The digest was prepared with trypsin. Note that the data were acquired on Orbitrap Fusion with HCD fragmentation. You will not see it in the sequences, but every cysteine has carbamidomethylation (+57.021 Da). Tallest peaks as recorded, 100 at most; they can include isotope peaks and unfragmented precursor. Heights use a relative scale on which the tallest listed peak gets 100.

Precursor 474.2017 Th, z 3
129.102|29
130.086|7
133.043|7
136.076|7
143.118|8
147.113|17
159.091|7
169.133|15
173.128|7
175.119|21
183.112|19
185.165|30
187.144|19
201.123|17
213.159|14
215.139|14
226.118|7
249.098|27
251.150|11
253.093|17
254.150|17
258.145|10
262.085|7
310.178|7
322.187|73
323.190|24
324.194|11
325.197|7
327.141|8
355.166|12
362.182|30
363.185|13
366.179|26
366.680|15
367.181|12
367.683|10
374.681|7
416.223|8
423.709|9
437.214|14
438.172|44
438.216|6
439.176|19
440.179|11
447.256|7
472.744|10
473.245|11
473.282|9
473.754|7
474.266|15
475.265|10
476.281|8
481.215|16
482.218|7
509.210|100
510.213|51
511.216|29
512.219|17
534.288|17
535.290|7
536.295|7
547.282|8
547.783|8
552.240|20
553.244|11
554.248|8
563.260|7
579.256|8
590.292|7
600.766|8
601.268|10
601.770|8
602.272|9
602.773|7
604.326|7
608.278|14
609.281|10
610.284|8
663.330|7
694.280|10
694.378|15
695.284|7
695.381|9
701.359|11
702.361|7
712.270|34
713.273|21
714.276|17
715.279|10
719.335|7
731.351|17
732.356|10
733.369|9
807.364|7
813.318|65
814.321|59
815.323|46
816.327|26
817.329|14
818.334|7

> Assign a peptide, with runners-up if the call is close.
- HDGQAVTCDDFR | 0.99

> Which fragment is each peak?
509.210 [b5], 322.187 [y2], 813.318 [y6], 814.321 [y6 isotope], 510.213 [b5 isotope], 815.323 [y6 2nd isotope], 438.172 [b4], 712.270 [y5], 511.216 [b5 2nd isotope], 816.327 [y6 3rd isotope], 323.190 [y2 isotope], 713.273 [y5 isotope], 175.119 [y1], 552.240 [y4], 439.176 [b4 isotope], 253.093 [b2], 512.219 [b5 3rd isotope], 714.276 [y5 2nd isotope], 481.215 [a5], 608.278 [b6], 437.214 [y3], 355.166 [b7++], 440.179 [b4 2nd isotope], 553.244 [y4 isotope], 324.194 [y2 2nd isotope], 609.281 [b6 isotope], 715.279 [y5 3rd isotope], 554.248 [y4 2nd isotope], 610.284 [b6 2nd isotope], 482.218 [a5 isotope], 133.043 [Imm-C(cam)], 438.216 [y3 isotope]

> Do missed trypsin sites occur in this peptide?
None present.

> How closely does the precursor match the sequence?
-0.3 ppm, based on a calculated m/z of 474.2019.

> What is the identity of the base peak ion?
m/z 509.210 is identified as b5, representing the first 5 residues (HDGQA), charge 1+.